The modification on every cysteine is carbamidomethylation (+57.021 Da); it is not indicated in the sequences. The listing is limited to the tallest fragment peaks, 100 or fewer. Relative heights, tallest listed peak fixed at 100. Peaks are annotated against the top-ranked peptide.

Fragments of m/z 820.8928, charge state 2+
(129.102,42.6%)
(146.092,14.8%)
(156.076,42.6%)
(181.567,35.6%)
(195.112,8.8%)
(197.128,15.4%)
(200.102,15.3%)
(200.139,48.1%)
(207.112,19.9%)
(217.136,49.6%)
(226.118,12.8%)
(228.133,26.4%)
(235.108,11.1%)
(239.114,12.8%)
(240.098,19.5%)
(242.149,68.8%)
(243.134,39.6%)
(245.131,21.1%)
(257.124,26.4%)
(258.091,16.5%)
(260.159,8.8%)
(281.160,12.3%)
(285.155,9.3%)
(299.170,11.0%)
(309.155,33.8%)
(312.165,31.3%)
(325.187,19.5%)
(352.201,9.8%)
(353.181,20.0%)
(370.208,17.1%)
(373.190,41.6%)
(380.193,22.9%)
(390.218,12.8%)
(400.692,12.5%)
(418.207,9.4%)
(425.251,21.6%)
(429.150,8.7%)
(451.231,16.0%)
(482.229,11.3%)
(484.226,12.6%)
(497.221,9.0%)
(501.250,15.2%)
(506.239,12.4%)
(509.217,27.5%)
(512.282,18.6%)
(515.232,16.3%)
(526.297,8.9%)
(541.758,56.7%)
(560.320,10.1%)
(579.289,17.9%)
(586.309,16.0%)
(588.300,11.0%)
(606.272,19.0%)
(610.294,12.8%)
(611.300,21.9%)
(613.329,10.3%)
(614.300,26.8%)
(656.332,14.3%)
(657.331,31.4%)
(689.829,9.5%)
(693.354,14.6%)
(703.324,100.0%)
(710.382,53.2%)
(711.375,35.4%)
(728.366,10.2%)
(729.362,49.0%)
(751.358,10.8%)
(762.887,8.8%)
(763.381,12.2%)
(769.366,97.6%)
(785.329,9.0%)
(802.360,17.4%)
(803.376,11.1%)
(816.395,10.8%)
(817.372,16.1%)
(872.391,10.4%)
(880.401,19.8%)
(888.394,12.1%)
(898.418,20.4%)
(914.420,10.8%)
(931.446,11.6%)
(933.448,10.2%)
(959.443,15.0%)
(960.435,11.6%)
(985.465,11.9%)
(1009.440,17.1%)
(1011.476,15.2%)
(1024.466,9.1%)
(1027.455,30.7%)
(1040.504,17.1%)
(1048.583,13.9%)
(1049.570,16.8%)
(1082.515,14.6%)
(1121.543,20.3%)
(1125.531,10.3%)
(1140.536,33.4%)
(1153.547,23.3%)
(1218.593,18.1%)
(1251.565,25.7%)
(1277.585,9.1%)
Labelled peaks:
* 156.076 = y1 +H
* 312.165 = y3 +GV
* 425.251 = y4 +L
* 512.282 = y5 +S
* 769.366 = y7 +PC
* 1027.455 = y9 +EE
* 1140.536 = y10 +I
* 245.131 = b2 +ML
* 373.190 = b3 +Q
* 501.250 = b4 +Q
* 751.358 = y7-H2O
* 880.401 = y8-H2O
* 1009.440 = y9-H2O
* 1251.565 = y11-NH3
* 689.829 = y12-H2O++
* 484.226 = b4-NH3
* 217.136 = a2
* 370.208 = LQQ internal
* 515.232 = PCSLG internal
* 614.300 = PCSLGV internal
Candidate: MLQQIEEPCSLGVH
Match probability: 0.99
Could also be: none found
Monoisotopic mass: 1639.7698 Da
Intensity explained: 26%
Bonds covered: 9 of 13
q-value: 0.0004
Source protein: Diacylglycerol kinase zeta (DGKZ, Q13574)
Termini: one end was not made by the enzyme

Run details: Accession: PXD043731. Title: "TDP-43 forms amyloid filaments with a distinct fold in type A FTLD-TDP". The sample analysed here came from Homo sapiens. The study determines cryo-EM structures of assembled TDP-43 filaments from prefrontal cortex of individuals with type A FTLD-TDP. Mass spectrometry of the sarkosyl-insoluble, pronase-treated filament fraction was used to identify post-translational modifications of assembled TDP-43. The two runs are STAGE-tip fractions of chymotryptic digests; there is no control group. The enzyme used for digestion was chymotrypsin. The mass spectrometer used was Orbitrap Eclipse, with HCD as the fragmentation method.